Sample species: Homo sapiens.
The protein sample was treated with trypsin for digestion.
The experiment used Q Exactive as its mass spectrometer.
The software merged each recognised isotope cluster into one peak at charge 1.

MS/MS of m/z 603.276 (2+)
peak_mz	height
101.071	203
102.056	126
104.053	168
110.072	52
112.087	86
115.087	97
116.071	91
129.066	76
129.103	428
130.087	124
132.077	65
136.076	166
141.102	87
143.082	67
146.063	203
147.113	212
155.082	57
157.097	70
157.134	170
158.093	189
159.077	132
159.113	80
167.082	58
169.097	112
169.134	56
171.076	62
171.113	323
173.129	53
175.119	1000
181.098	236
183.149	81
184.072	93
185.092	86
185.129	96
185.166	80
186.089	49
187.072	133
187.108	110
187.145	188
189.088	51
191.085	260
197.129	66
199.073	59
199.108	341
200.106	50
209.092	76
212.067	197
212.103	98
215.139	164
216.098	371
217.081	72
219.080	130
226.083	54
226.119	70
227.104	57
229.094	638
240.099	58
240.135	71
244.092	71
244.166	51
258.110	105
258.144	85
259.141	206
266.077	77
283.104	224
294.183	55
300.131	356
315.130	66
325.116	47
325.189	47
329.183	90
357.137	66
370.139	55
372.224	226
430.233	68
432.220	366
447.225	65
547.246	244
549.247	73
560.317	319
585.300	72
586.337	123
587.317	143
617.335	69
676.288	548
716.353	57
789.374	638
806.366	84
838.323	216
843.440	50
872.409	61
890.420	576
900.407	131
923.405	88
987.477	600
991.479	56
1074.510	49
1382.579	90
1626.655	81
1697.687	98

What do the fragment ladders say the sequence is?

Since the precursor at m/z 603.276 has charge 2+, its neutral mass is 1204.537 Da.

y ions in order from the C-terminus, measured from water plus a proton (19.018):
y1 175.119: +156.101 = R
y3 432.220: +257.101 = a gap that could be A + W, or E + Q
y4 547.246: +115.026 = D
y5 676.288: +129.042 = E
y6 789.374: +113.086 = L/I
y7 890.420: +101.046 = T
y8 987.477: +97.057 = P
y9 1074.510: +87.033 = S
From the final y ion to the whole peptide (MH+): 131.03 = M

Reading, N- to C-terminus: MSPTLED(257.101 Da)R (unresolved stretches are given as masses). I and L are not distinguished.

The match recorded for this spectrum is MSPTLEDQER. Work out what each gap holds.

QE weighs 257.101, for the gap of 257.101.
Its calculated mass is 1204.539 Da, and the precursor gives 1204.537.

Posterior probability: 0.99
Fragment matches:
| m/z | ion |
|---|---|
| 175.119 | y1 |
| 789.374 | y6 |
| 987.477 | y8 |
| 890.420 | y7 |
| 676.288 | y5 |
| 432.220 | y3 |
| 191.085 | a2 |
| 547.246 | y4 |
| 101.071 | imm(Q) |
| 158.093 | y1-NH3 |
| 104.053 | imm(M) |
| 219.080 | b2 |
| 102.056 | imm(E) |
| 112.087 | imm(R-NH3) |
| 872.409 | y7-H2O |
| 1074.510 | y9 |